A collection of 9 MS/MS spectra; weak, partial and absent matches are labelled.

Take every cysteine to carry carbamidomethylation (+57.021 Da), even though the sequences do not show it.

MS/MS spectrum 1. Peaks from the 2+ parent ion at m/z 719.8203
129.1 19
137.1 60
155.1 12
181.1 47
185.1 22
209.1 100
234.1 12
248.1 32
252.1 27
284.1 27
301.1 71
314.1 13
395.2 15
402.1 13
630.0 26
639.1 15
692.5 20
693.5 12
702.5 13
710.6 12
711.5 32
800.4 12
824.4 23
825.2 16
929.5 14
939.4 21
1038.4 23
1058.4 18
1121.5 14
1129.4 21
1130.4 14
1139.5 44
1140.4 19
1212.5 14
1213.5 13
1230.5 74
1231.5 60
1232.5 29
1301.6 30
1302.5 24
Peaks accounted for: 185.1 [y1 +R[+10.0083]], 314.1 [y2 +E], 800.4 [y6], 929.5 [y7 +E], 1058.4 [y8 +E], 1129.4 [y9 +A], 1230.5 [y10 +T], 1301.6 [y11 +A], 209.1 [b2 +HA], 1212.5 [y10-H2O], 181.1 [a2], 710.6 [p-H2O²⁺], 1130.4 [y9 13C], 1213.5 [y10-H2O 13C], 1231.5 [y10 13C], 1302.5 [y11 13C]
Candidate peptides:
  HATAEEVEEEER[+10.0083] (confident)
Theoretical neutral mass: 1437.6247 Da
Intensity explained: 45%
Bonds covered: 8 of 11
Source protein: Ribosome biogenesis protein BRX1 homolog (BRIX1, Q8TDN6)
Protein positions: 33-44
Neutral mass: 1437.626 Da

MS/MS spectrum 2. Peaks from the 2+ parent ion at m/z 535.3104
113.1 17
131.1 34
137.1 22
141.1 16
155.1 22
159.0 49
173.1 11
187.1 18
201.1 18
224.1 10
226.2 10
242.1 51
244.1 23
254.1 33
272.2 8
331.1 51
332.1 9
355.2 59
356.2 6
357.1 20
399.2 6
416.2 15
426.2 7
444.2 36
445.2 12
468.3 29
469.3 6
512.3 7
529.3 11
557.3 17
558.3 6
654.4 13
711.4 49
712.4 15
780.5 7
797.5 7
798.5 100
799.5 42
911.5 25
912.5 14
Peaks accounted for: 155.1 [y1 +K[+8.0142]], 242.1 [y2 +S], 355.2 [y3 +L], 468.3 [y4 +I], 654.4 [y5 +W], 711.4 [y6 +G], 798.5 [y7 +S], 911.5 [y8 +L], 272.2 [b3 +GTL], 416.2 [b5 +SG], 137.1 [y1-H2O], 224.1 [y2-H2O], 780.5 [y7-H2O], 141.1 [b2-H2O], 254.1 [b3-H2O], 399.2 [b5-NH3], 131.1 [a2], 244.1 [a3], 469.3 [y4 13C], 712.4 [y6 13C], 799.5 [y7 13C], 912.5 [y8 13C]
Candidate peptides:
  GTLSGWILSK[+8.0142] (confident)
Theoretical neutral mass: 1068.6059 Da
Intensity explained: 66%
Bonds covered: 8 of 9
Source protein: Calnexin (CANX, P27824)
Protein positions: 78-87
Neutral mass: 1068.606 Da

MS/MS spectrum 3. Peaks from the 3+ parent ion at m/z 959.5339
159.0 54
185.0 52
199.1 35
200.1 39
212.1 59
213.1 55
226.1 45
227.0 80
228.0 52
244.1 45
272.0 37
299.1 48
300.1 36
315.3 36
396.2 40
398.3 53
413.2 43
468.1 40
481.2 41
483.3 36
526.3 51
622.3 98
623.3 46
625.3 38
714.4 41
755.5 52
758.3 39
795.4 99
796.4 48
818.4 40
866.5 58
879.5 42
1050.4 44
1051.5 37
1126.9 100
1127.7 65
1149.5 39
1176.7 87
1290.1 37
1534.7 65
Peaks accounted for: none made
Candidate peptides: no reliable match
Neutral mass: 2875.580 Da

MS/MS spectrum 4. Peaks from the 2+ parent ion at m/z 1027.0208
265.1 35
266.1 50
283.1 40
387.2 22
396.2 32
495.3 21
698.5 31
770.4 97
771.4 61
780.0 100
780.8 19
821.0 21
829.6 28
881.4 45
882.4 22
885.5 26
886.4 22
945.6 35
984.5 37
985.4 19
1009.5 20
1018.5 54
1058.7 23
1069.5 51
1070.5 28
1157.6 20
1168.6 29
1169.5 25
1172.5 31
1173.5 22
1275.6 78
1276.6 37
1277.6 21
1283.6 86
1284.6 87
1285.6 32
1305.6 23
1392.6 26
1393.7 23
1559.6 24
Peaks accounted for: 283.1 [y2 +QK[+8.0142]], 396.2 [y3 +I], 495.3 [y4 +V], 881.4 [y8], 1069.5 [y10 +TS], 1168.6 [y11 +V], 1305.6 [y12 +H], 1392.6 [y13 +S], 945.6 [y18²⁺], 885.5 [b8], 984.5 [b9 +V], 1172.5 [b11 +TS], 780.0 [b15²⁺], 829.6 [b16²⁺ +V], 265.1 [y2-H2O], 266.1 [y2-NH3], 882.4 [y8 13C], 985.4 [b9 13C], 1070.5 [y10 13C], 1169.5 [y11 13C], 1173.5 [b11 13C], 1393.7 [y13 13C]
Candidate peptides:
  YPTEGISHVTSPSSDVIQK[+8.0142] (confident)
Theoretical neutral mass: 2052.0255 Da
Intensity explained: 50%
Bonds covered: 9 of 18
Source protein: Centrosomal protein of 85 kDa (CEP85, Q6P2H3)
Protein positions: 7-25
Neutral mass: 2052.027 Da

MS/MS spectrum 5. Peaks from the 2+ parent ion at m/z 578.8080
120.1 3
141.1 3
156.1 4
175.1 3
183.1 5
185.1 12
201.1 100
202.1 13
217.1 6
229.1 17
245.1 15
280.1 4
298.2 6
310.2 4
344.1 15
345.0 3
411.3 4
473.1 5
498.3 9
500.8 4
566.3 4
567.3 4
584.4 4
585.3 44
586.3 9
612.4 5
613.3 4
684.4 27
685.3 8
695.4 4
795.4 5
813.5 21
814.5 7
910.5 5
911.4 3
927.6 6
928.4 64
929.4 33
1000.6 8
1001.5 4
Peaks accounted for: 185.1 [y1 +R[+10.0083]], 298.2 [y2 +L], 411.3 [y3 +L], 498.3 [y4 +S], 585.3 [y5 +S], 684.4 [y6 +V], 813.5 [y7 +E], 928.4 [y8 +D], 229.1 [b2 +DI], 344.1 [b3 +D], 473.1 [b4 +E], 280.1 [y2-H2O], 795.4 [y7-H2O], 910.5 [y8-H2O], 201.1 [a2], 586.3 [y5 13C], 685.3 [y6 13C], 814.5 [y7 13C], 929.4 [y8 13C]
Candidate peptides:
  DIDEVSSLLR[+10.0083] (confident)
Theoretical neutral mass: 1155.6011 Da
Intensity explained: 78%
Bonds covered: 8 of 9
Source protein: T-complex protein 1 subunit theta (CCT8, P50990)
Protein positions: 156-165
Neutral mass: 1155.601 Da

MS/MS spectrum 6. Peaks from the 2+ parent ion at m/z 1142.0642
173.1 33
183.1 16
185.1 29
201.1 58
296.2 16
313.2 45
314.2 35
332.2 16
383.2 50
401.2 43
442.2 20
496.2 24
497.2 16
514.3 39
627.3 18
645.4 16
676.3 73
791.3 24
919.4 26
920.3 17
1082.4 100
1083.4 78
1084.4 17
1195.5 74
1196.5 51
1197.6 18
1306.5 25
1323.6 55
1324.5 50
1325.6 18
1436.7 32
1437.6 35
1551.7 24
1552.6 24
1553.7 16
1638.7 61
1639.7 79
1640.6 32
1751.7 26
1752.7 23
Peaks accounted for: 185.1 [y1 +R[+10.0083]], 313.2 [y2 +Q], 442.2 [y3 +E], 676.3 [y5 +SF], 791.3 [y6 +D], 919.4 [y7 +Q], 1082.4 [y8 +Y], 1195.5 [y9 +I], 1323.6 [y10 +Q], 1436.7 [y11 +L], 1551.7 [y12 +D], 1638.7 [y13 +S], 1751.7 [y14 +L], 201.1 [b2 +SL], 401.2 [b4 +LS], 645.4 [b6 +ML], 1306.5 [y10-NH3], 183.1 [b2-H2O], 383.2 [b4-H2O], 514.3 [b5-H2O], 627.3 [b6-H2O], 173.1 [a2], 296.2 [b3-H2O or y2-NH3], 920.3 [y7 13C], 1083.4 [y8 13C], 1196.5 [y9 13C], 1324.5 [y10 13C], 1437.6 [y11 13C], 1552.6 [y12 13C], 1752.7 [y14 13C]
Candidate peptides:
  SLLSMLSDLQIYQDSFEQR[+10.0083] (confident)
Theoretical neutral mass: 2282.1128 Da
Intensity explained: 81%
Bonds covered: 15 of 18
Source protein: Cullin-4B (CUL4B, Q13620)
Protein positions: 370-388
Neutral mass: 2282.114 Da

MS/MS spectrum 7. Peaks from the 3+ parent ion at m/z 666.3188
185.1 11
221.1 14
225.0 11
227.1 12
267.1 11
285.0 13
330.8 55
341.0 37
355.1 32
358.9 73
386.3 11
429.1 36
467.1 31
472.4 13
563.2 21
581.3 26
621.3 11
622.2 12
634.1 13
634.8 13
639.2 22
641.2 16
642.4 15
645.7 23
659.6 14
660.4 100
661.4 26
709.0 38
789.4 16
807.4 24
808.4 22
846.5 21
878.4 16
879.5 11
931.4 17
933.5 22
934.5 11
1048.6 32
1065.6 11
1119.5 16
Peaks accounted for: 185.1 [y1 +R[+10.0083]], 660.4 [y5], 330.8 [y5²⁺], 789.4 [y6 +E], 846.5 [y7 +G], 933.5 [y8 +S], 1048.6 [y9 +D], 1119.5 [y10 +A], 709.0 [y13²⁺ +PEA], 621.3 [y17³⁺], 581.3 [b5], 807.4 [b7 +PE], 878.4 [b8 +A], 563.2 [y4 or b5-H2O], 931.4 [b9-H2O or y17²⁺], 661.4 [y5 13C], 879.5 [b8 13C], 934.5 [y8 13C]
Candidate peptides:
  K[+8.0142]AEEDPEAADSGEPQNK[+8.0142]R[+10.0083] (confident)
Theoretical neutral mass: 1995.9344 Da
Intensity explained: 51%
Bonds covered: 10 of 17
Source protein: Telomeric repeat-binding factor 2-interacting protein 1 (TERF2IP, Q9NYB0)
Protein positions: 212-229
Neutral mass: 1995.935 Da

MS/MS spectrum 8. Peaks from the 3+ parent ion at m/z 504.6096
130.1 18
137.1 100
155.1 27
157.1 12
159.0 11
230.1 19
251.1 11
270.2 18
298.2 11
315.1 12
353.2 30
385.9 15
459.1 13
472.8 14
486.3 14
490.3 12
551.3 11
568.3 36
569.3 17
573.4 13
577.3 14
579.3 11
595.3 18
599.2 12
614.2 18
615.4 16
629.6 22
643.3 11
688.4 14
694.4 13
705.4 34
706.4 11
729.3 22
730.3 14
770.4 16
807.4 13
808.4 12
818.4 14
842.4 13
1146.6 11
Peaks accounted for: 155.1 [y1 +K[+8.0142]], 568.3 [y5], 705.4 [y6 +H], 353.2 [y6²⁺], 818.4 [y7 +L], 1146.6 [y10 +NDV], 595.3 [b5], 298.2 [b5²⁺], 694.4 [b6 +V], 807.4 [b7 +L], 472.8 [b8²⁺ +H], 137.1 [y1-H2O], 551.3 [y5-NH3], 577.3 [b5-H2O], 688.4 [y12²⁺ or y6-NH3], 569.3 [y5 13C], 706.4 [y6 13C]
Candidate peptides:
  K[+8.0142]TQNDVLHAENVK[+8.0142] (confident)
Theoretical neutral mass: 1510.8075 Da
Intensity explained: 54%
Bonds covered: 6 of 12
Source protein: Radixin (RDX, P35241)
Protein positions: 544-556
Neutral mass: 1510.807 Da

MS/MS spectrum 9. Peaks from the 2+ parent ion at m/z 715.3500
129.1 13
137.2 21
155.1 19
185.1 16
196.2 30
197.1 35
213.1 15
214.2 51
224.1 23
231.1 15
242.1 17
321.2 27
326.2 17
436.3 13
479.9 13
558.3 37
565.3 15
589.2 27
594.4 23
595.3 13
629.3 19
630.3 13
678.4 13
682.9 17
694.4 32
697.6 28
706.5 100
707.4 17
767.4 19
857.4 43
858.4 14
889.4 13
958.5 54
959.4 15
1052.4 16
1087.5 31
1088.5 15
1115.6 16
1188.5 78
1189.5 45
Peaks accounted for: 155.1 [y1 +K[+8.0142]], 321.2 [y2 +R[+10.0083]], 436.3 [y3 +D], 565.3 [y4 +E], 694.4 [y5 +E], 857.4 [y6 +Y], 958.5 [y7 +T], 479.9 [y7²⁺], 1087.5 [y8 +E], 1188.5 [y9 +T], 242.1 [b2 +QL], 137.2 [y1-H2O], 224.1 [b2-H2O], 326.2 [b3-NH3], 214.2 [a2], 706.5 [p-H2O²⁺], 858.4 [y6 13C], 959.4 [y7 13C], 1088.5 [y8 13C], 1189.5 [y9 13C]
Candidate peptides:
  QLTETYEEDR[+10.0083]K[+8.0142] (confident)
Theoretical neutral mass: 1428.6852 Da
Intensity explained: 62%
Bonds covered: 9 of 10
Source protein: Progesterone-induced-blocking factor 1 (PIBF1, Q8WXW3)
Protein positions: 221-231
Neutral mass: 1428.685 Da

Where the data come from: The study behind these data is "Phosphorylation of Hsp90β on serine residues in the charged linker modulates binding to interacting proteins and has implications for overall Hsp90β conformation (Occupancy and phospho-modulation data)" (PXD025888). Taxon: Homo sapiens. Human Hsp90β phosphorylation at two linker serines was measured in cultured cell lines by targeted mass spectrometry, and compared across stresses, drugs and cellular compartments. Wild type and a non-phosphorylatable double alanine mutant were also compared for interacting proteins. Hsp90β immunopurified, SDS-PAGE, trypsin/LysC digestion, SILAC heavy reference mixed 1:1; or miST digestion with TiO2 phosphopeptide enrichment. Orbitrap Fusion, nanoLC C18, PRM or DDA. The mass spectrometer was Orbitrap Fusion. Fragment masses are of low resolution, good to about 0.5 m/z.